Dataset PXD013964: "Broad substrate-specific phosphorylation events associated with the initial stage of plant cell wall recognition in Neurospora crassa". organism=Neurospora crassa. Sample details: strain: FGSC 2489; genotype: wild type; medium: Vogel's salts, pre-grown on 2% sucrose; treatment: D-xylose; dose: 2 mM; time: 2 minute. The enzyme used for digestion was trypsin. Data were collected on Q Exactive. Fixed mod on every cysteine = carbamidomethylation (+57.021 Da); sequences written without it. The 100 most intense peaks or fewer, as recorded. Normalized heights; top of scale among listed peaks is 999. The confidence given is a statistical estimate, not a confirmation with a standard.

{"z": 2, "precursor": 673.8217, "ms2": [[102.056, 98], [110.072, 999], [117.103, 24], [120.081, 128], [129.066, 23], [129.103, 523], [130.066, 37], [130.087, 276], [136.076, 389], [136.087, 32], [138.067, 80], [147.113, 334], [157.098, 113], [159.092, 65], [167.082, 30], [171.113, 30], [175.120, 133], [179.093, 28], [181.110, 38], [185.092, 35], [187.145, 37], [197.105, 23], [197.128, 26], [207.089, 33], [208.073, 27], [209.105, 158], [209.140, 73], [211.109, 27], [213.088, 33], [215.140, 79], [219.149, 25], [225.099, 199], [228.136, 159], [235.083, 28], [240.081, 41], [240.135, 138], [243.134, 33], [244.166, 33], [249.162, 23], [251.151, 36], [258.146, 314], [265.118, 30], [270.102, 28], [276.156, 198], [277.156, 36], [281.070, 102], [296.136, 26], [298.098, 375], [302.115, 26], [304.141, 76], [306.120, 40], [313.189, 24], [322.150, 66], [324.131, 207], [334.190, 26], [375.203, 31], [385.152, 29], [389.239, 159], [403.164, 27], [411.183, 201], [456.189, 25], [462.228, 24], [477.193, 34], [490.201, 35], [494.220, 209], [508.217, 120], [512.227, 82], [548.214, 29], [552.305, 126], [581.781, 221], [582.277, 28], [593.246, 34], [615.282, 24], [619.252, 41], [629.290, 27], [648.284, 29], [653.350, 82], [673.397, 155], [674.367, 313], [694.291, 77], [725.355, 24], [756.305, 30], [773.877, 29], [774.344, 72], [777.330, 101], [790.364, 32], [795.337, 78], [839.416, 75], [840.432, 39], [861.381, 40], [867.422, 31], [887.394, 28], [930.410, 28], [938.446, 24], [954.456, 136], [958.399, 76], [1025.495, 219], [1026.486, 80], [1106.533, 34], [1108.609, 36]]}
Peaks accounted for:
102.056	E immonium
110.072	H immonium
129.103	y1-18
130.087	y1-17
136.076	Y immonium
147.113	y1
157.098	a2
159.092	W immonium
167.082	b2-18
181.110	internal HA-28
185.092	b2
197.105	internal SH-28
207.089	internal SH-18
209.105	internal HA
215.140	internal LE-28
225.099	internal SH
243.134	internal LE
249.162	internal YL-28
258.146	y2-18
265.118	internal TY
276.156	y2
277.156	internal YL
296.136	internal SHA
302.115	internal DW
304.141	b3-18
322.150	b3
324.131	internal HAD
385.152	internal DWT-18
389.239	y3
403.164	internal DWT
490.201	b5-18
508.217	b5
552.305	y4
581.781	y9^2+
653.350	y5
694.291	b6
777.330	b7-18
795.337	b7
839.416	y6
930.410	a8
954.456	y7
958.399	b8
1025.495	y8
Rank 1: PSHADWTYLEK - 0.99
Modified residues: none; Formula: C62H87N15O19; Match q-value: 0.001; Source protein: Chorismate synthase aro-2 (aro-2, Q12640); Position in protein: 104-114; Residues the ladder does not order: P1-S2